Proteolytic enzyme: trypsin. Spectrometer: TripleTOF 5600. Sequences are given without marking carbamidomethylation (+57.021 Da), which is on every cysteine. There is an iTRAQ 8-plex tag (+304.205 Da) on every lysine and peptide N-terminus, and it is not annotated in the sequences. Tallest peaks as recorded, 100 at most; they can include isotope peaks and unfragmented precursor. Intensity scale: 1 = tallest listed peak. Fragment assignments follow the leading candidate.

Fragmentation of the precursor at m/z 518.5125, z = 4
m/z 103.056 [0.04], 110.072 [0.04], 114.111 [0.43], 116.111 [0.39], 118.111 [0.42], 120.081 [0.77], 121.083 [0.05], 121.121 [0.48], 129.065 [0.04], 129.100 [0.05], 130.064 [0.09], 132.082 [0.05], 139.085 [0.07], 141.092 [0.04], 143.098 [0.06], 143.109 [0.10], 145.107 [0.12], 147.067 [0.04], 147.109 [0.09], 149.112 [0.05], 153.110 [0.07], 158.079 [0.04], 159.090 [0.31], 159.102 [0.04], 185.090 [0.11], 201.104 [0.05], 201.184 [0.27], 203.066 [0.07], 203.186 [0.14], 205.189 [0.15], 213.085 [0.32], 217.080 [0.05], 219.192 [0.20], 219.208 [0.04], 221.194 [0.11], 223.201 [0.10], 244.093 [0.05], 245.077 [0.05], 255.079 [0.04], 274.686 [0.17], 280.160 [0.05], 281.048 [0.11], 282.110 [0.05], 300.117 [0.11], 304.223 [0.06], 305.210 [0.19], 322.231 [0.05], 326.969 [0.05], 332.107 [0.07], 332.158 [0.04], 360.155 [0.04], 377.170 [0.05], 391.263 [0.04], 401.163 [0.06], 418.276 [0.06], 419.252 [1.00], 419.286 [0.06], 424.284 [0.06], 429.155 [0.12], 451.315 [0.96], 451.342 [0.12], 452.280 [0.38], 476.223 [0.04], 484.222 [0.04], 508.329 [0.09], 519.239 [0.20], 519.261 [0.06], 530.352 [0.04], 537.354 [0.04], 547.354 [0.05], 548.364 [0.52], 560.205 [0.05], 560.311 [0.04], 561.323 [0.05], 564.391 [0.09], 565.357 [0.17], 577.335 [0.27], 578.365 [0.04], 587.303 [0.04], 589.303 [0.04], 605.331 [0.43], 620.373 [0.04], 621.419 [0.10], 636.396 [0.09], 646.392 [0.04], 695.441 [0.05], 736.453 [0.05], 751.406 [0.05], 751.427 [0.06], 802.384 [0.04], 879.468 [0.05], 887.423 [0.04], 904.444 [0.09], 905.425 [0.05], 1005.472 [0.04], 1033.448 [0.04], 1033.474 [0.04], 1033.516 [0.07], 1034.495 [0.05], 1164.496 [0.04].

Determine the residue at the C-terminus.
K = lysine.

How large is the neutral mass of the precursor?
A neutral mass of 2070.021 Da follows from (m/z − 1.00728) × 4.

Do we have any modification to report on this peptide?
No.

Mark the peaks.
  451.32 y1 +K
  548.36 y2 +P
  274.69 y2 2+
  695.44 y3 +F
  419.25 b1 +N
  605.33 b2 +W
  904.44 b5 +PSD
  1033.47 b6 +E
  530.35 y2-H2O
  887.42 b5-NH3
  391.26 a1
  577.34 a2
  300.12 int(PSD)
  332.11 int(SDE)
  360.16 int(PDF)
  429.16 int(PSDE)
  159.09 W immonium
  305.21 whole tag
  114.11 reporter ion
  116.11 reporter ion
  118.11 reporter ion
  121.12 reporter ion

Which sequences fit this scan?
NWPSDEMPDFPK
Probability correct: 0.99

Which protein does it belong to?
Rho GTPase activating protein 1 (ARHGAP1, A0ABI7XR39), residues 32 to 43.

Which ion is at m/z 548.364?
m/z 548.364, ion y2, the last 2 residues (PK), charge 1+.

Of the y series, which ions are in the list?
y1, y2 and y3.

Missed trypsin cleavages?
Count: 0.